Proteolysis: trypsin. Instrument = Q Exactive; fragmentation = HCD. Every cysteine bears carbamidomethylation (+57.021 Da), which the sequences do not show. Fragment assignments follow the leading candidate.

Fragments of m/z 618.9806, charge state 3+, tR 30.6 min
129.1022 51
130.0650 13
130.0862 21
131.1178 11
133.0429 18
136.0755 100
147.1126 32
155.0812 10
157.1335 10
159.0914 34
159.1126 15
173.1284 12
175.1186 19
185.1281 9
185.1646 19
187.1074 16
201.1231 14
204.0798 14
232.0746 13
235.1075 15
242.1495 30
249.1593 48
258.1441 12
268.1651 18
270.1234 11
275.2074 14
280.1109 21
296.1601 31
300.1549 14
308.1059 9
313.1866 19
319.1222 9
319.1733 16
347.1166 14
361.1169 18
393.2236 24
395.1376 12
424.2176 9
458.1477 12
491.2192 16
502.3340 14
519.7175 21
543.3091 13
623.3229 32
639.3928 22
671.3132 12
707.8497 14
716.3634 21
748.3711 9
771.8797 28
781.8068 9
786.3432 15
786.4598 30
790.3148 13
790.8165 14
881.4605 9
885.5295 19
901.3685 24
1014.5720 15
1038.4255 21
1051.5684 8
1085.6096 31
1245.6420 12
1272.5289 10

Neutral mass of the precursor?
The value is 1853.920 Da, the product of (m/z − 1.00728) and 3.

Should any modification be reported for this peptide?
Yes, specifically cyclisation to pyroglutamate on the N-terminus.

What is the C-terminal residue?
The residue is lysine (K).

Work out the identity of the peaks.
y1 +K at 147.1126, y2 +K at 275.2074, y4 +NL at 502.3340, y5 +H at 639.3928, y6 +F at 786.4598, y7 +V at 885.5295, y8 +E at 1014.5720, y9 +A at 1085.6096, y9 2+ at 543.3091, y10 +C at 1245.6420, y10 2+ at 623.3229, y11 2+ +W at 716.3634, b3 +(-17.03)-QAL at 296.1601, b4 +Q at 424.2176, y1-H2O at 129.1022, y1-NH3 at 130.0862, y11-NH3 2+ at 707.8497, y12-NH3 2+ at 771.8797, a2 at 155.0812, a3 at 268.1651, internal AEV at 300.1549, internal ALQ at 313.1866, internal CAE at 361.1169, immonium C(cam) at 133.0429, immonium W at 159.0914

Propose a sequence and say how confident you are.
1. (-17.03)-QALQWCAEVFHNLKK, probability 0.99

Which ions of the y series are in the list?
y1, y2, y4, y5, y6, y7, y8, y9, y10 and y11.

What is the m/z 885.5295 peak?
The signal at m/z 885.5295 corresponds to y7, namely the last 7 residues (VFHNLKK), charge 1+.

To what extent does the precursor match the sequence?
Since the calculated m/z is 618.9822, the error works out to -2.5 ppm.